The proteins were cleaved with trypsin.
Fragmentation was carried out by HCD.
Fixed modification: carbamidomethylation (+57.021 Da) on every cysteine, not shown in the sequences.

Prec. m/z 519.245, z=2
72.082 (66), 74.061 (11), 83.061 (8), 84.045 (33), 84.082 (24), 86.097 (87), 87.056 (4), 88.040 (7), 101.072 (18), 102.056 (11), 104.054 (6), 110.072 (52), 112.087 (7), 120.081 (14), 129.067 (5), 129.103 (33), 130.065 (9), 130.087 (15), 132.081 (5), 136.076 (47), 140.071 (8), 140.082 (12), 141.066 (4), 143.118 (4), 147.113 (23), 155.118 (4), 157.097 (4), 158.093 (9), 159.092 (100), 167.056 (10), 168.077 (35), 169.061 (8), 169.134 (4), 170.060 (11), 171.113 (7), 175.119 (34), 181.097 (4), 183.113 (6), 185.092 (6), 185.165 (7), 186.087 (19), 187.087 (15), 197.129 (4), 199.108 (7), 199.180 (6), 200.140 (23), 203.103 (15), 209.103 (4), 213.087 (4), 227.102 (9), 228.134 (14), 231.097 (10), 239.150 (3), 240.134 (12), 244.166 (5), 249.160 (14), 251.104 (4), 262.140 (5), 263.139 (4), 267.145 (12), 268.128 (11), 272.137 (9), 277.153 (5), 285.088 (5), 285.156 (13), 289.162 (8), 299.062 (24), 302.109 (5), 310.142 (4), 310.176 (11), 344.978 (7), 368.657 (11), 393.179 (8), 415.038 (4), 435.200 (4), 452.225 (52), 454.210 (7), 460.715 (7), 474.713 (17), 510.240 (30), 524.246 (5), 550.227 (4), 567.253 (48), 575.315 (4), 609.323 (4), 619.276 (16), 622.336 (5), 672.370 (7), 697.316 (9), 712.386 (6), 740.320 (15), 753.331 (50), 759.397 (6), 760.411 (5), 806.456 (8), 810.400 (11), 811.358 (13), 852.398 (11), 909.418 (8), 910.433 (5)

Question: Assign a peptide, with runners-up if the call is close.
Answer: {"QGVWDYNR": "99%"}

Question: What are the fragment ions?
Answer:
* 72.082 = imm V
* 84.045 = imm Q-NH3
* 87.056 = imm N
* 88.040 = imm D
* 101.072 = a(1)
* 112.087 = imm R-NH3
* 129.103 = int. GV-CO
* 136.076 = imm Y
* 157.097 = int. GV
* 158.093 = a(2)
* 159.092 = imm W
* 168.077 = b(2)-H2O
* 169.061 = b(2)-NH3
* 175.119 = y(1)
* 186.087 = b(2)
* 267.145 = b(3)-H2O
* 268.128 = b(3)-NH3
* 272.137 = y(2)-NH3
* 285.156 = b(3)
* 289.162 = y(2)
* 368.657 = y(5)-NH3++
* 435.200 = y(3)-NH3
* 452.225 = y(3)
* 454.210 = b(4)-NH3
* 510.240 = p-H2O++
* 550.227 = y(4)-NH3
* 567.253 = y(4)
* 753.331 = y(5)
* 852.398 = y(6)
* 909.418 = y(7)